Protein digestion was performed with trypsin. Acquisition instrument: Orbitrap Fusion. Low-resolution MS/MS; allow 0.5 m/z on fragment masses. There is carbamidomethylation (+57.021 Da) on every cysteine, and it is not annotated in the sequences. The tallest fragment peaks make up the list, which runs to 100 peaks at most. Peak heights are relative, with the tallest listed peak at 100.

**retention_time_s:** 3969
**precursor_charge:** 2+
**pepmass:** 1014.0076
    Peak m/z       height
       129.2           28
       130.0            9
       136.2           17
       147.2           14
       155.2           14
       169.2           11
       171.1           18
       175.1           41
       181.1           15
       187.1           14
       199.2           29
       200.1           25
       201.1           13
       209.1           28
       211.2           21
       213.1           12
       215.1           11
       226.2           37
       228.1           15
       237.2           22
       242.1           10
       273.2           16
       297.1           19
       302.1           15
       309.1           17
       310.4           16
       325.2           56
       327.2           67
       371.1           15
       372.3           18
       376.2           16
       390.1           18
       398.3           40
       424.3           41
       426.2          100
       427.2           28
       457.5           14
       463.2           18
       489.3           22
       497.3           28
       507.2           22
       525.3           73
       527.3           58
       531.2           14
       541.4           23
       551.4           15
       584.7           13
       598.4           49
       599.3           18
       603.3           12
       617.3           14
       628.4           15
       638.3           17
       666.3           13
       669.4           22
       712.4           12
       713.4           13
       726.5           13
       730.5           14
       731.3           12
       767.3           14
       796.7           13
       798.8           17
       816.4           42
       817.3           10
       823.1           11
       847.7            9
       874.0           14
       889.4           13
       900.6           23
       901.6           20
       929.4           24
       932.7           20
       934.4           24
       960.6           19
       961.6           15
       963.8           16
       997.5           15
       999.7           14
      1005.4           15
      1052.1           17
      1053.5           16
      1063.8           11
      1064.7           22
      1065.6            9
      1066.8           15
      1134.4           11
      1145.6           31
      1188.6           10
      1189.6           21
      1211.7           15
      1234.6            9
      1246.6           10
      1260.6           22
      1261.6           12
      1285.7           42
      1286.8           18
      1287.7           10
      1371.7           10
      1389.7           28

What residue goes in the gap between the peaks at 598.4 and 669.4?
The separation is 71.0, consistent with alanine (A) at residue mass 71.0.

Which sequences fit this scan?
TPQVVIEDSEIFAAHEGGK [99%]

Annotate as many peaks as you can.
426.2	b4
525.3	b5
327.2	b3
527.3	y5
598.4	y6
816.4	y8
398.3	a4
1145.6	y11
199.2	b2
497.3	a5
427.2	b4 iso1
1389.7	y13
129.2	y1-H2O
929.4	y9
507.2	b5-H2O
669.4	y7
1260.6	y12
390.1	y4
599.3	y6 iso1
171.1	a2
638.3	b6
309.1	b3-H2O
1211.7	b11
181.1	b2-H2O
147.2	y1
187.1	y2-NH3
1261.6	y12 iso1
817.3	y8 iso1

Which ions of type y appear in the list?
y1, y4, y5, y6, y7, y8, y9, y11, y12 and y13.

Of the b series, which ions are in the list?
b2, b3, b4, b5, b6 and b11.

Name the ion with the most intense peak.
m/z 426.2 is assigned as b4, that is, the first 4 residues (TPQV), charge 1+.

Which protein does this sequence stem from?
Malate dehydrogenase (Oxaloacetate decarboxylating) (MSMEI_4928, I7G6R7), residues 7 to 25.